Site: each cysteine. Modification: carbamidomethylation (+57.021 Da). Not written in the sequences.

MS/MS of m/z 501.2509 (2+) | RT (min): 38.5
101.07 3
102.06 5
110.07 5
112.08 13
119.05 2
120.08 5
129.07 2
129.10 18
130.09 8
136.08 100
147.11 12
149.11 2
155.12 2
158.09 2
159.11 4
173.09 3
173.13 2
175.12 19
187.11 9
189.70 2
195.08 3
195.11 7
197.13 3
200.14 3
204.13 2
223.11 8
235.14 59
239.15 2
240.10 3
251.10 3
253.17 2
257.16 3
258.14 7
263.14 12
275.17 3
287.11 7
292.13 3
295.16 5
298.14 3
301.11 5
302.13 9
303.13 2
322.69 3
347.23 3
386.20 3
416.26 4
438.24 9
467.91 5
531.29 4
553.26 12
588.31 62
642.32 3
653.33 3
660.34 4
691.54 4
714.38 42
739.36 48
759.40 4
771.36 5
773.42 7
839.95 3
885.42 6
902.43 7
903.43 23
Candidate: VYSVDYQK [0.99]
Modifications: none | Calculated monoisotopic mass: 1000.4866 Da | Mass error: +0.7 ppm | Cleavages seen: 6 of 7 | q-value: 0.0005 | Stretches of unproven order: S3-V4
Fragment annotation:
101.07 3 immonium Q
102.06 5 unknown
110.07 5 unknown
112.08 13 unknown
119.05 2 unknown
120.08 5 unknown
129.07 2 unknown
129.10 18 y1-H2O
130.09 8 y1-NH3
136.08 100 immonium Y
147.11 12 y1
149.11 2 unknown
155.12 2 unknown
158.09 2 unknown
159.11 4 int. SV-CO
173.09 3 unknown
173.13 2 unknown
175.12 19 unknown
187.11 9 int. SV
189.70 2 unknown
195.08 3 unknown
195.11 7 unknown
197.13 3 unknown
200.14 3 unknown
204.13 2 unknown
223.11 8 int. YS-CO
235.14 59 a2
239.15 2 unknown
240.10 3 unknown
251.10 3 int. YS
253.17 2 unknown
257.16 3 y2-H2O
258.14 7 y2-NH3
263.14 12 b2
275.17 3 y2
287.11 7 unknown
292.13 3 int. YQ
295.16 5 unknown
298.14 3 unknown
301.11 5 unknown
302.13 9 int. SVD
303.13 2 unknown
322.69 3 unknown
347.23 3 unknown
386.20 3 unknown
416.26 4 unknown
438.24 9 y3
467.91 5 unknown
531.29 4 unknown
553.26 12 y4
588.31 62 unknown
642.32 3 unknown
653.33 3 unknown
660.34 4 unknown
691.54 4 unknown
714.38 42 unknown
739.36 48 y6
759.40 4 unknown
771.36 5 unknown
773.42 7 unknown
839.95 3 unknown
885.42 6 unknown
902.43 7 y7
903.43 23 unknown

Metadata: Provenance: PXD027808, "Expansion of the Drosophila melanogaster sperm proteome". Organism of origin: Drosophila melanogaster. Sample conditions: strain: w1118; material: sperm from seminal vesicles; time: 7 days old; medium: cornmeal medium. Proteolysis was carried out with trypsin. Instrument of acquisition: Q Exactive.